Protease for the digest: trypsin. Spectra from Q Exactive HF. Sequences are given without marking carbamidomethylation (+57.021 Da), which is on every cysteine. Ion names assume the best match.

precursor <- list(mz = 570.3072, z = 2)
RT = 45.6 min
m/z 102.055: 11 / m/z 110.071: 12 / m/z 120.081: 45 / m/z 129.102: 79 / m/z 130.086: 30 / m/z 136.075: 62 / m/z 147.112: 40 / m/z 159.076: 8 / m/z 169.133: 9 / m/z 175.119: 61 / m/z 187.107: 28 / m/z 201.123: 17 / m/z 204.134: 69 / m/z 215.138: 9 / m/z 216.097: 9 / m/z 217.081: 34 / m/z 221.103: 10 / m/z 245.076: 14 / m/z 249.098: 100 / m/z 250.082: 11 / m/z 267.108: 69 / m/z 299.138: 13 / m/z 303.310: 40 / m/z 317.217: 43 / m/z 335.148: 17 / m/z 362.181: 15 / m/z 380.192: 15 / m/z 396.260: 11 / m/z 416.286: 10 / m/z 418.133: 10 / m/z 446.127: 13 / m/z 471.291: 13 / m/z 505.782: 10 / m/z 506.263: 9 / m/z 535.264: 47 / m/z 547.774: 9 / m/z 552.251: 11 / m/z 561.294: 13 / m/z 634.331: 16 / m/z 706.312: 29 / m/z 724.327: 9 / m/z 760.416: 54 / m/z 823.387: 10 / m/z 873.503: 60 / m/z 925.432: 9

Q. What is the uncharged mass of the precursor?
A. (m/z − 1.00728) × 2 = 1138.600 Da.

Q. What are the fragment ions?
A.
a1: 102.055
Imm-H: 110.071
y1-18: 129.102
y1-17: 130.086
y1: 147.112
y2-17: 187.107
internal LS: 201.123
y2: 204.134
internal SQ: 216.097
b2-18: 249.098
b2: 267.108
y3: 317.217
b3-18: 362.181
b3: 380.192
y4: 416.286
y9(2+): 505.782
precursor-18(2+): 561.294
b6-18: 706.312
b6: 724.327
y7: 760.416
b7: 823.387
y8: 873.503

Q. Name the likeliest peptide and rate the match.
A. EHLSQEVLGK
Assignment confidence: high